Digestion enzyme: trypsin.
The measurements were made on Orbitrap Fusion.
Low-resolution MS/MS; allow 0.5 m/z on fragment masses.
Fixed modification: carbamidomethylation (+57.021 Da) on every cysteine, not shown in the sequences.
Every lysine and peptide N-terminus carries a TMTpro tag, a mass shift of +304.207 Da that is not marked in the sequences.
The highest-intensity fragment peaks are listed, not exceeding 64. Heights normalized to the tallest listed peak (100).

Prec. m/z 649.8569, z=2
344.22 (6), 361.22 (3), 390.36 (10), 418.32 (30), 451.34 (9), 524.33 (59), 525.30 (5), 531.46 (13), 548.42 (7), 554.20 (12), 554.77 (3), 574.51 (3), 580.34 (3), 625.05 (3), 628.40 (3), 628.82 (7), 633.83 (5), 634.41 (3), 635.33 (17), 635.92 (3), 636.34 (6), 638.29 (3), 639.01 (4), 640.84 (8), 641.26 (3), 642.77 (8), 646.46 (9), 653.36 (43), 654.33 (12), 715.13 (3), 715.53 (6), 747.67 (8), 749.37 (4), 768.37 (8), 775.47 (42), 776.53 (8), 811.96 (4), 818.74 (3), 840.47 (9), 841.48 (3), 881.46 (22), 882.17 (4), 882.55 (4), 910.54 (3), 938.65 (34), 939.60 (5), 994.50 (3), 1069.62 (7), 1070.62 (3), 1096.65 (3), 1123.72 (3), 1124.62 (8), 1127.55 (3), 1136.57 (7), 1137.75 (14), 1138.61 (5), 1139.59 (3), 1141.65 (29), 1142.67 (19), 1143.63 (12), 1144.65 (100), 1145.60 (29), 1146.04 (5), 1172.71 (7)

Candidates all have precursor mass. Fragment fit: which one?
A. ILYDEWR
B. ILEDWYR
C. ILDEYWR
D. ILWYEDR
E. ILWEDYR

ILDEYWR, choice C.

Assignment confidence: secure
Identified fragments: [(344.22, "y2-NH3+"), (361.22, "y2+"), (390.36, "a1+"), (418.32, "b1+"), (524.33, "y3+"), (525.30, "y3+ iso1"), (531.46, "b2+"), (628.40, "b3-H2O+"), (635.33, "y4-H2O+"), (646.46, "b3+"), (653.36, "y4+"), (654.33, "y4+ iso1"), (768.37, "y5+"), (775.47, "b4+"), (776.53, "b4+ iso1"), (881.46, "y6+"), (910.54, "a5+"), (938.65, "b5+"), (939.60, "b5+ iso1"), (1096.65, "a6+"), (1124.62, "b6+")]